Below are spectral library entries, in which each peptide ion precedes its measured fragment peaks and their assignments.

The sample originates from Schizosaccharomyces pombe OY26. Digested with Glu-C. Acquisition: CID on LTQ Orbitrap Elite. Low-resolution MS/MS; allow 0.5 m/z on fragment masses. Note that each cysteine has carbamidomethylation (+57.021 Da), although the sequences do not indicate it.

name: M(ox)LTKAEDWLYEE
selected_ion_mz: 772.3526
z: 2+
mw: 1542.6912
m_z: [258.98, 265.17, 277.16, 293.01, 440.13, 552.96, 554.23, 565.49, 578.24, 583.37, 611.61, 624.19, 625.27, 632.58, 633.36, 634.20, 640.30, 641.69, 642.47, 676.23, 680.69, 681.39, 684.68, 689.37, 690.13, 697.66, 698.74, 699.57, 735.13, 739.23, 740.30, 743.52, 805.24, 814.18, 815.36, 824.38, 825.49, 854.32, 893.69, 922.50, 923.51, 928.06, 929.62, 933.27, 939.68, 943.19, 948.39, 954.38, 979.80, 991.42, 992.59, 1035.30, 1038.55, 1039.53, 1040.59, 1046.30, 1047.24, 1104.47, 1105.46, 1153.73, 1267.61, 1268.58, 1282.62, 1283.67]
abundance: [174, 108, 72, 209, 242, 204, 97, 70, 75, 79, 118, 106, 135, 101, 186, 179, 76, 569, 187, 117, 111, 87, 133, 97, 453, 137, 481, 81, 81, 178, 85, 70, 204, 80, 73, 90, 123, 129, 91, 79, 75, 89, 105, 79, 84, 97, 102, 103, 71, 383, 82, 97, 157, 271, 142, 364, 81, 999, 290, 70, 678, 216, 218, 133]
annotation: ["y2-H2O", null, "y2", null, "y3", "y4 or b9++", null, null, null, null, null, null, null, null, null, null, null, null, null, null, null, null, null, null, "b6", null, "y11++ or b11++", null, null, "y5", "y5 isotope", null, "b7", null, null, null, null, "y6", null, null, null, null, null, null, null, null, null, null, null, "b8", "b8 isotope", null, null, null, null, null, null, "b9", "b9 isotope", null, "b10", "b10 isotope", null, null]
Match confidence: confident